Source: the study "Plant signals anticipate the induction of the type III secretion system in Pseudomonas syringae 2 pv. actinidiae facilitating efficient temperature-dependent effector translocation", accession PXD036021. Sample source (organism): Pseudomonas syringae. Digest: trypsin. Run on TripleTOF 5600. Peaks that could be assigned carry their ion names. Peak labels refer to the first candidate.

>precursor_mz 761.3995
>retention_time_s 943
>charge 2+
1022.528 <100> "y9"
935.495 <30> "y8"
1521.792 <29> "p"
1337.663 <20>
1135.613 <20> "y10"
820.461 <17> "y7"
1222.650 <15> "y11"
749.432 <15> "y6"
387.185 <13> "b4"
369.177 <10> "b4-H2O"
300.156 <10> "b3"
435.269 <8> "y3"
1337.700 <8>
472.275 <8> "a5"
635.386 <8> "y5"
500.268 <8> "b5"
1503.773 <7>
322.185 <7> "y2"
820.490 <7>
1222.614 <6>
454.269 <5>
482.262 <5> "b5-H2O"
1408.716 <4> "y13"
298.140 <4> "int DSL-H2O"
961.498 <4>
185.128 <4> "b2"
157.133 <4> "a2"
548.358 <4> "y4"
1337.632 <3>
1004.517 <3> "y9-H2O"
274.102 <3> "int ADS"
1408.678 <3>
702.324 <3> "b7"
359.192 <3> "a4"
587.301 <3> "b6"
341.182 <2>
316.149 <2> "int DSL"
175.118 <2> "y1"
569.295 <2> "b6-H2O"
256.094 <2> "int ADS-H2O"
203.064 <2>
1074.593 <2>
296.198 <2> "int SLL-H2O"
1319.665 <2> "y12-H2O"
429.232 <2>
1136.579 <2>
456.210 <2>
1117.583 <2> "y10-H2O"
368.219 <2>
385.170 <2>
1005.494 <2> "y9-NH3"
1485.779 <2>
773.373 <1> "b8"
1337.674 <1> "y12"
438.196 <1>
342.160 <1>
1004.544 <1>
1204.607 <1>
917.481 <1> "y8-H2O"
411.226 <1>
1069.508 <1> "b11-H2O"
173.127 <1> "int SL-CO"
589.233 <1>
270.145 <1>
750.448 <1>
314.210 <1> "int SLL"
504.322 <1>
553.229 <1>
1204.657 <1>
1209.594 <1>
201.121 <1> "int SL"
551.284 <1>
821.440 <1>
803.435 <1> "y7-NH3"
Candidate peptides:
- LADSLSDANSLLFR (almost certain)
Modified residues: none; Monoisotopic mass: 1520.7835 Da; Bond coverage: 13 of 13; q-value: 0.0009; Observed mass: 1520.784 Da; Residues the ladder does not order: none